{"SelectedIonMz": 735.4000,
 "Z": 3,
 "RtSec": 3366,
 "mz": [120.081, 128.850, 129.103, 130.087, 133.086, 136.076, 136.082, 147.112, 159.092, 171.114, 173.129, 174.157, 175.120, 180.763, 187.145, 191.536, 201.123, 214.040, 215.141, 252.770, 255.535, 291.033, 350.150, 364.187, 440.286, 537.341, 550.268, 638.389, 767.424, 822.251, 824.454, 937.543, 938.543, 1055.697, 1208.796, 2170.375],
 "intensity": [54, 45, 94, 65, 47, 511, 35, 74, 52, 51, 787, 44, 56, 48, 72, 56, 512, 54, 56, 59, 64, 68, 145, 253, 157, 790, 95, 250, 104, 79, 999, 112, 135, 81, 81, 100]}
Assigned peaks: y1-H2O+ = 129.10; y1-NH3+ = 130.09; imm Y = 136.08; y1+ = 147.11; imm W = 159.09; internal IG = 171.11; a2+ = 173.13; internal TL-CO = 187.15; b2+ = 201.12; internal TL = 215.14; internal YW = 350.15; b3+ = 364.19; y4+ = 440.29; y5+ = 537.34; b4+ = 550.27; y6+ = 638.39; y7+ = 767.42; y8+ = 824.45; y9+ = 937.54
Rank 1: SLYWSTLTLTTIGETPPPVK (very strong, 99%)
Mods: none; Elemental formula: C103H162N22O31; Theoretical neutral mass: 2203.1776 Da; Share of listed intensity explained: 82%; Source protein: Cyclic nucleotide-gated channel alpha-3 (CNGA3, Q16281); Residues: 355-374; Protein's organism: Homo sapiens; Neutral mass: 2203.178 Da; Stretches of unproven order: S1-L2, S5-T11, P17-V19

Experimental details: Sample from Homo sapiens. Fragmentation: HCD.